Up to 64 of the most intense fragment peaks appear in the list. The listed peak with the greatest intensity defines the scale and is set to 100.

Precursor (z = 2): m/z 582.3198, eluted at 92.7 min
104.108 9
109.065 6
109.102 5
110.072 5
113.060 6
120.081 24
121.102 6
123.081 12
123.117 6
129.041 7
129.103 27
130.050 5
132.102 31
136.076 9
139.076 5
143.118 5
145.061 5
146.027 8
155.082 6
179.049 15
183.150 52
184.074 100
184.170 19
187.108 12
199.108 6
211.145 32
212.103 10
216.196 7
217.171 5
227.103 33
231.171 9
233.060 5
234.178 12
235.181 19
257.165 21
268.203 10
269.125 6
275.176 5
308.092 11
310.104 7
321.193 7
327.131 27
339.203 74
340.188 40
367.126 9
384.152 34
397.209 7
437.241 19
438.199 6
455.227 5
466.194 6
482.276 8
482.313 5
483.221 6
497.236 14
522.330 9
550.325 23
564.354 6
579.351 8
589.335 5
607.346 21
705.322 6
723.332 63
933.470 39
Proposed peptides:
- PIPELGPNDVL (prob. 99%)
Modifications: none
Chemical formula: C53H86N12O17
Monoisotopic mass: 1162.6234 Da
Precursor mass error: +1.4 ppm
Explained intensity: 35%
Cleavages seen: 6 of 10
Protein match: Sorbitol dehydrogenase (Sord, Q64442)
Position in protein: 26-36
Species: Mus musculus
Precursor neutral mass: 1162.625 Da
Order not shown by the fragments: P1-I2, P3-E4, P7-D9
Peak assignments:
  132.102 y1
  183.150 a2
  211.145 b2
  231.171 y2
  269.125 internal GPN
  327.131 internal PND
  340.188 internal IPE
  384.152 internal GPND
  397.209 internal PELG
  437.241 b4
  522.330 a5
  550.325 b5
  579.351 a6
  589.335 b6-18
  607.346 b6
  933.470 b9

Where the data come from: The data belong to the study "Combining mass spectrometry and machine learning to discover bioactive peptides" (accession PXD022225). The sample under study is from Mus musculus. No protease digestion was performed before the peptides were measured. Method used for fragmentation: HCD.